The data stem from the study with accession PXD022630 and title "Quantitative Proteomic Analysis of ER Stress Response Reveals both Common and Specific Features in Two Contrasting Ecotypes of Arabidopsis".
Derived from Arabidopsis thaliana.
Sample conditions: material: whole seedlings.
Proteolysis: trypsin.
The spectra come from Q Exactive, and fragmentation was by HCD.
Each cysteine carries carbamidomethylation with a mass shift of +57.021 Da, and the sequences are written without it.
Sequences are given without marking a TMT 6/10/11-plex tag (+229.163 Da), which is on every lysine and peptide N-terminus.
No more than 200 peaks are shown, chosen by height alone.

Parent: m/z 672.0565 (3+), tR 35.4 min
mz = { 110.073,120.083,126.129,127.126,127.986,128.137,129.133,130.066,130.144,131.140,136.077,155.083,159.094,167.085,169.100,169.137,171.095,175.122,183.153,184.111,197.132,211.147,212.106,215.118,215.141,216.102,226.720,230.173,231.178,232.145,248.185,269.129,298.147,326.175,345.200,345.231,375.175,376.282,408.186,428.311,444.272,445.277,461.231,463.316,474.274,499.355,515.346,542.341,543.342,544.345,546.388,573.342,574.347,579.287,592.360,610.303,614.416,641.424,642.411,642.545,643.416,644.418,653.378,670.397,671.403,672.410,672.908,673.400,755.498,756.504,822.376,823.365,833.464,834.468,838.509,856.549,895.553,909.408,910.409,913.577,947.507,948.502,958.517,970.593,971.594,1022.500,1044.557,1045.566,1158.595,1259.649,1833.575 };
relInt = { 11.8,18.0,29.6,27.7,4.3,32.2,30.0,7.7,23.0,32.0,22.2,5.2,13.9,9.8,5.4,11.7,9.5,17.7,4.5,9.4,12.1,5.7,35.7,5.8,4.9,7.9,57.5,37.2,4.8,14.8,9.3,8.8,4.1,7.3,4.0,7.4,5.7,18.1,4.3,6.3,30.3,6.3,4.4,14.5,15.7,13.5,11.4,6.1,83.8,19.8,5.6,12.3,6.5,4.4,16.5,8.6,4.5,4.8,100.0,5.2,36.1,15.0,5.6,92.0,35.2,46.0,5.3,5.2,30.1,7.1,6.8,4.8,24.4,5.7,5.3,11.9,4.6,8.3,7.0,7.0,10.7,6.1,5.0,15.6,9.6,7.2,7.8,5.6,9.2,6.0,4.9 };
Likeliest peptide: DVVVLTGGPNYPVELGR (99%)
Calculated mass: 2013.1098 Da
Precursor neutral mass: 2013.148 Da
Residues whose order the peaks leave open: none
Fragment matches: b4 = 642.411 | y6 = 670.397 | b3 = 543.342 | whole tag = 230.173 | b4 13C = 643.416 | internal PN = 212.106 | y6 13C = 671.403 | reporter = 128.137 | reporter = 131.140 | b2 = 444.272 | b5 = 755.498 | reporter = 129.133 | reporter = 126.129 | reporter = 127.126 | y7 = 833.464 | reporter = 130.144 | immonium Y = 136.077 | b3 13C = 544.345 | y1 = 175.122 | y4 = 474.274 | b8 = 970.593 | b4 13C2 = 644.418 | y2 = 232.145 | y5 = 573.342 | internal PV = 197.132 | b6 = 856.549 | internal PV-CO = 169.137 | a3 = 515.346 | y8 = 947.507 | b8 13C = 971.594 | internal PN-CO = 184.111 | y11 = 1158.595 | internal GPN = 269.129 | internal TGG = 216.102 | y9 = 1044.557 | y3 = 345.231 | internal PVE = 326.175 | b5 13C = 756.504 | b7 = 913.577 | y5 13C = 574.347 | b2 13C = 445.277 | y8 13C = 948.502 | y12 = 1259.649 | y2-NH3 = 215.118 | internal PNY = 375.175 | y7 13C = 834.468 | y6-NH3 = 653.378 | y9 13C = 1045.566 | internal GP = 155.083 | internal LT = 215.141 | whole tag 13C = 231.178 | b7-H2O = 895.553 | a4 = 614.416 | b1 = 345.200